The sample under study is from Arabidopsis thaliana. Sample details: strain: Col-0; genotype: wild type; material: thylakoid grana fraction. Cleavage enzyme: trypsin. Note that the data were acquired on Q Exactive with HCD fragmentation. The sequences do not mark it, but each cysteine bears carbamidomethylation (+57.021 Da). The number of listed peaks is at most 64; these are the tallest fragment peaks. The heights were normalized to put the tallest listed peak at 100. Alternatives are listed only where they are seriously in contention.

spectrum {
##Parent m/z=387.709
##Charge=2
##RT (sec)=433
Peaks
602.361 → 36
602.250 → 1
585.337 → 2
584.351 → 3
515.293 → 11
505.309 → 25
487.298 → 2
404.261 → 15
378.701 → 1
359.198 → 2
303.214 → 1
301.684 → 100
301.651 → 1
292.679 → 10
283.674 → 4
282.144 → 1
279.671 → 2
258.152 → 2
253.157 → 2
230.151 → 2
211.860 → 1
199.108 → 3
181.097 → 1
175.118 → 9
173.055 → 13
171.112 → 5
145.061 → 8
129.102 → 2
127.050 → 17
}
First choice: GDPTTKR
Chance of being right: 0.99
Molecular formula: C31H55N11O12 | Share of listed intensity explained: 85% | Backbone bonds with an ion: 6 of 6 | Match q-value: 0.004 | From protein: Photosystem II CP47 reaction center protein (psbB, P56777) | Location: 499-505 | Taxon: Arabidopsis thaliana | Peptide ends: one end was not made by the enzyme
Ions assigned: 175.118: y1 | 303.214: y2 | 404.261: y3 | 505.309: y4 | 253.157: y4^2 | 602.361: y5 | 301.684: y5^2 | 359.198: y6^2 | 173.055: b2 | 487.298: y4-H2O | 584.351: y5-H2O | 585.337: y5-NH3 | 292.679: y5-H2O^2 | 145.061: a2 | 378.701: p-H2O^2 | 171.112: internal PT-CO | 181.097: internal PT-H2O | 199.108: internal PT | 230.151: internal TK